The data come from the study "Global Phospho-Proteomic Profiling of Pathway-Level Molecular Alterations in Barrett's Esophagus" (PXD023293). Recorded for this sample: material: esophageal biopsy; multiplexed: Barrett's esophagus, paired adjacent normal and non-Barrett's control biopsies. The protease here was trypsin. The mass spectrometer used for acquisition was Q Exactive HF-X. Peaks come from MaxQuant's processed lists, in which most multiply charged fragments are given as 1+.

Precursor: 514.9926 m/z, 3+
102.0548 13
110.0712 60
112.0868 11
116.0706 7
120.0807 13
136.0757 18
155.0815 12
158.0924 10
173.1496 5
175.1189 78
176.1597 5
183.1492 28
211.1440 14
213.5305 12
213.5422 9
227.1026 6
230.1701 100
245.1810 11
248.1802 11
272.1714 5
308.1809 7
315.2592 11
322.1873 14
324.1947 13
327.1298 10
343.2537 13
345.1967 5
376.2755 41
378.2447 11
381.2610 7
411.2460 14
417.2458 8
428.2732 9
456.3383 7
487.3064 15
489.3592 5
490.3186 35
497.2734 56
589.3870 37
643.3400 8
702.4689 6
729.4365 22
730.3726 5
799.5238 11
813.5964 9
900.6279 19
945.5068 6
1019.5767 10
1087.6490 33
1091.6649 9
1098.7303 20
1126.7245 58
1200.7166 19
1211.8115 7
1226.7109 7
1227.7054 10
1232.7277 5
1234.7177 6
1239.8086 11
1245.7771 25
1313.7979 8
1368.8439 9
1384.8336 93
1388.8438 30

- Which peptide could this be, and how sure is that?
  [+229.1629]-ILK[+229.1629]SPEIQ[+0.9840]R 98%

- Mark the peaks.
  230.1701 intact tag; 175.1189 y1; 1126.7245 b6; 1098.7303 a6; 1200.7166 y8; 900.6279 b4; 343.2537 b1; 102.0548 imm(E); 315.2592 a1; 112.0868 imm(R-17); 1239.8086 b7; 158.0924 y1-17; 1368.8439 b8; 813.5964 b3; 417.2458 y3; 643.3400 y5; 1211.8115 a7; 456.3383 b2; 730.3726 y6

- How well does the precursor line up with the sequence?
  Using the theoretical m/z of 514.9922, one obtains an error of +0.8 ppm.

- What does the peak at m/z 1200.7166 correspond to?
  The ion at m/z 1200.7166 is y8, corresponding to the last 8 residues (LKSPEIQR), charge 1+.